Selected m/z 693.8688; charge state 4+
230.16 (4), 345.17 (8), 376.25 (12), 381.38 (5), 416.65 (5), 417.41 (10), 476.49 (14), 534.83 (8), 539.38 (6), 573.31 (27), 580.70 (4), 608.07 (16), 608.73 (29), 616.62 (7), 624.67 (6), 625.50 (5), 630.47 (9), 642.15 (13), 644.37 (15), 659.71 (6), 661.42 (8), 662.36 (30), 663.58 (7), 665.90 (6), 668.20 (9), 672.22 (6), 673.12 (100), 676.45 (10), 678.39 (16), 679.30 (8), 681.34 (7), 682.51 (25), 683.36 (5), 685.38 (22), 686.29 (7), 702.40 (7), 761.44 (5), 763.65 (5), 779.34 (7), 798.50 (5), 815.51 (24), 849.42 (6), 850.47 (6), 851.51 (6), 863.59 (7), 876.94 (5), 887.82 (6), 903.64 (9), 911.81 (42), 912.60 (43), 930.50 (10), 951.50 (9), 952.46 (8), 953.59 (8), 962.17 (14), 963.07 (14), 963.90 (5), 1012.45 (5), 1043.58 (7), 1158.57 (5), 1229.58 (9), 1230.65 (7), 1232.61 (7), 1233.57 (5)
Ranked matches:
1) [TMT6plex]-LTAYTATPEAIYGTSHVAISPSHR - 0.90
Monoisotopic mass: 2771.4445 Da
Precursor mass error: +0.6 ppm
Share of listed intensity explained: 19%
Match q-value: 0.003
Source protein: Leucine--tRNA ligase, mitochondrial (LARS2, Q15031)
Peak annotations:
mz,ion
476.49,b7^2
608.07,y17^3
678.39,b4
679.30,b4 M+1
761.44,b5-H2O
779.34,b5
798.50,y15^2
849.42,y8-NH3
850.47,b6
911.81,y17^2
951.50,b7
962.17,y18^2

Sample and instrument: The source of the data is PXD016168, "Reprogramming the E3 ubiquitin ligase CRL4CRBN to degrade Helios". Taxonomy: Homo sapiens. Sample details: run type: fraction series; strain: Jurkat; material: cells; health: T-cell acute lymphoblastic leukemia cell line; time: 4 hours; tmt channels: vehicle (DMSO) x3, ALV1 1 µM, ALV2 1 µM; fraction: 6. enzyme=trypsin. The spectra come from Orbitrap Fusion Lumos, and fragmentation was by CID. Fragment masses are of low resolution, good to about 0.5 m/z.